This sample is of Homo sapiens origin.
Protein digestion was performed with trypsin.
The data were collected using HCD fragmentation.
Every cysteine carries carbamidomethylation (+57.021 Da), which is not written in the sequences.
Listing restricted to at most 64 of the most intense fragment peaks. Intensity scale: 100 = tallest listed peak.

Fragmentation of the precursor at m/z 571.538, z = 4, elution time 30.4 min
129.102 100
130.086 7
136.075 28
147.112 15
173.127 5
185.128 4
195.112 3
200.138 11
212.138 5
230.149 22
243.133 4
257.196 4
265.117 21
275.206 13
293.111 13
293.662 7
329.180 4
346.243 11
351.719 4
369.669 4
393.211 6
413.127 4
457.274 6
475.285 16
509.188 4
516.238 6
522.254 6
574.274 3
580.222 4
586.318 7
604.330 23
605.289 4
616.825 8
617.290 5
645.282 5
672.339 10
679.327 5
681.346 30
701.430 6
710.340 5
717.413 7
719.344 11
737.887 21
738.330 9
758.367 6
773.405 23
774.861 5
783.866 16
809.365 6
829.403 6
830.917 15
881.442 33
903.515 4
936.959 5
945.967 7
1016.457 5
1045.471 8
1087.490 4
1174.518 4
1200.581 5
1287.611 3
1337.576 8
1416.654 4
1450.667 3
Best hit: TKYETDAIQ[Deamidated]RTEELEEAKK - very strong, 99%
Modifications: deamidation on Q9 | Formula: C97H159N25O38 | Calculated monoisotopic mass: 2282.1278 Da | Cleavages seen: 15 of 18 | Residues whose order the peaks leave open: T1-K2, R10-E12
Peak assignments: 129.102 = y1-18 | 130.086 = y1-17 | 136.075 = imm. Y | 147.112 = y1 | 185.128 = int AI | 200.138 = int AK | 212.138 = b2-18 | 230.149 = b2 | 243.133 = int IQ[Deamidated] | 257.196 = y2-18 | 265.117 = int YE-28 | 275.206 = y2 | 293.111 = int YE | 293.662 = y5-18^2+ | 329.180 = int EAK | 346.243 = y3 | 369.669 = b6^2+ | 393.211 = b3 | 457.274 = y4-18 | 475.285 = y4 | 509.188 = int YETD | 516.238 = int Q[Deamidated]RTE | 522.254 = b4 | 586.318 = y5-18 | 604.330 = y5 | 605.289 = b5-18 | 616.825 = y10^2+ | 672.339 = y11-18^2+ | 681.346 = y11^2+ | 710.340 = b12-18^2+ | 717.413 = y6 | 719.344 = b12^2+ | 737.887 = y12^2+ | 738.330 = b6 | 773.405 = y13^2+ | 774.861 = b13-18^2+ | 783.866 = b13^2+ | 809.365 = b7 | 830.917 = y14^2+ | 881.442 = y15^2+ | 936.959 = y16-18^2+ | 945.967 = y16^2+